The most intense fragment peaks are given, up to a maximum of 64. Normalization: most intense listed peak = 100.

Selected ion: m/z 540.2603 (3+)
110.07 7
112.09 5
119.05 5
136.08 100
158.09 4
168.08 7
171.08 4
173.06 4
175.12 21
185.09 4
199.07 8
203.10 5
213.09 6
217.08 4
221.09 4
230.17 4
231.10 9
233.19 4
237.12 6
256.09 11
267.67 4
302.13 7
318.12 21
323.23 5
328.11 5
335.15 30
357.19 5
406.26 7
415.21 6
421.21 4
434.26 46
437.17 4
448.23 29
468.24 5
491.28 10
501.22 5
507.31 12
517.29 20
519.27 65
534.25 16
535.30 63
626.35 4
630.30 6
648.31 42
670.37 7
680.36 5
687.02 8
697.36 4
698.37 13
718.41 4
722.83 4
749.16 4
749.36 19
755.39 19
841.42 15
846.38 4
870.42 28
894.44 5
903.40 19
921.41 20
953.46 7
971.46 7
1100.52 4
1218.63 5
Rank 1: (tmtpro)-ETYGDTEAIC(cam)R
ID confidence: very strong
Other contenders: none found
Molecular formula: C61[13C]7H108N16[15N]2O25S
Monoisotopic mass: 1617.7629 Da
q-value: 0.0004
From protein: Plasma membrane calcium-transporting ATPase 2 (ATP2B2, Q01814)
Residues: 48-58
Organism: Homo sapiens
Measured neutral mass: 1617.759 Da
Residues whose order the peaks leave open: none
Annotation:
136.08  imm Y
519.27  y4
535.30  b2
434.26  b1
648.31  y5
335.15  y2
448.23  y3
870.42  b5
175.12  y1
318.12  y2-NH3
921.41  y8
517.29  b2-H2O
903.40  y8-H2O
755.39  b4
749.36  y6
534.25  prec-H2O+++
698.37  b3
507.31  a2
231.10  int. TE
199.07  int. DT-H2O
670.37  a3
168.08  y2++
971.46  b6
953.46  b6-H2O
302.13  int. TEA
406.26  a1
630.30  y5-H2O
213.09  int. TE-H2O
112.09  imm R-NH3
203.10  int. TE-CO
680.36  b3-H2O
217.08  int. DT
158.09  y1-NH3
846.38  y7-H2O
221.09  int. YG
437.17  int. TYGD
1100.52  b7
173.06  int. GD

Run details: The sample material stems from Homo sapiens. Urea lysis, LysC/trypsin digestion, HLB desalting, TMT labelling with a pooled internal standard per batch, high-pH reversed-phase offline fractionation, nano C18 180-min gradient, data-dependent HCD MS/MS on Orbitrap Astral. Experimental condition: run type: fraction series; material: spinal cord tissue; extract: high-pH reversed-phase peptide fraction; fraction: 28. Proteins were proteolysed with trypsin. The mass spectrometer used was Orbitrap Astral, with HCD as the fragmentation method.